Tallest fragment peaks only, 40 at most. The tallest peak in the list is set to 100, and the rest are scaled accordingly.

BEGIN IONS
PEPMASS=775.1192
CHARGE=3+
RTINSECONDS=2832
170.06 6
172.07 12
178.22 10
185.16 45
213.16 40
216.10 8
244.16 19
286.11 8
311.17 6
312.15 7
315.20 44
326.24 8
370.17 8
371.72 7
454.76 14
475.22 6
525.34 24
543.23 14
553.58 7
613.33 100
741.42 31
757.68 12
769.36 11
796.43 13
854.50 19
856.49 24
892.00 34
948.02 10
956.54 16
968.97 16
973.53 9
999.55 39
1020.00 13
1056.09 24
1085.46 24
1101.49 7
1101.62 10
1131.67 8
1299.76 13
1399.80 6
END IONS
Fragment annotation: a2 = 185.16, b2 = 213.16, internal-SQ = 216.10, y3 = 315.20, b3 = 326.24, y5 = 525.34, y16(2+) = 856.49, y17(2+) = 892.00, y9 = 973.53, y19(2+) = 999.55, y20(2+) = 1056.09, y10 = 1101.62, y12 = 1299.76
Rank 1: LVLSQAGQQVVVKDGYIPLPAK, probable
Molecular formula: C107H179N27O30
Mass error: +2.0 ppm
Intensity explained: 44%
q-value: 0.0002
Precursor neutral mass: 2322.336 Da
Residues whose order the peaks leave open: L1-V2, S4-Q5, G7-V10, D14-I17, P18-L19, P20-K22

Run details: Cleavage enzyme: trypsin. Run on Orbitrap Fusion Lumos, fragmented with HCD.